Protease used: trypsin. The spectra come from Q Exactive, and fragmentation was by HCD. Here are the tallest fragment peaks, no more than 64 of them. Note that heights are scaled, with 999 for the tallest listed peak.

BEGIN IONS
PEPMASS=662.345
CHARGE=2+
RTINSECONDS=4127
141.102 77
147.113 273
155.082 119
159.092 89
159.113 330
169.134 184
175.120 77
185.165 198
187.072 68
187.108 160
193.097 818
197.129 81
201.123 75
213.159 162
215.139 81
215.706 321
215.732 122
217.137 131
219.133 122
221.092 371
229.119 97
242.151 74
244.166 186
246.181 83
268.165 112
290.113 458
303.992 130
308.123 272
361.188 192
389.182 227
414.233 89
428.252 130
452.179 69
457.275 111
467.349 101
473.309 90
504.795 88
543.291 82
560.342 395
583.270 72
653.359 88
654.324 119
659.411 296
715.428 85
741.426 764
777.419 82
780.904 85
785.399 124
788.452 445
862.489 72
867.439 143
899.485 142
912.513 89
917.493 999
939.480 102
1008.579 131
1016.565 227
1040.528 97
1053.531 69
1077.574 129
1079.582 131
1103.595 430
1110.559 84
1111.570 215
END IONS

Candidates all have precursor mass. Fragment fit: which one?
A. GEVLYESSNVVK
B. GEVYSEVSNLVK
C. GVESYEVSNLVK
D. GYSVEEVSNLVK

D, GYSVEEVSNLVK.

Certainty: confident, 99%
Fragment annotation:
- y1, 147.11
- y2, 246.18
- y4, 473.31
- y5, 560.34
- y6, 659.41
- y7, 788.45
- y8, 917.49
- y9, 1016.57
- y10, 1103.60
- b2, 221.09
- b3, 308.12
- y8-18, 899.49
- y10-18^2, 543.29
- b3-18, 290.11
- b4-18, 389.18
- a2, 193.10
- SV-28 internal, 159.11
- LV-28 internal, 185.17
- SV internal, 187.11
- VE-28 internal, 201.12
- LV internal, 213.16
- VE internal, 229.12
- VSNL internal, 414.23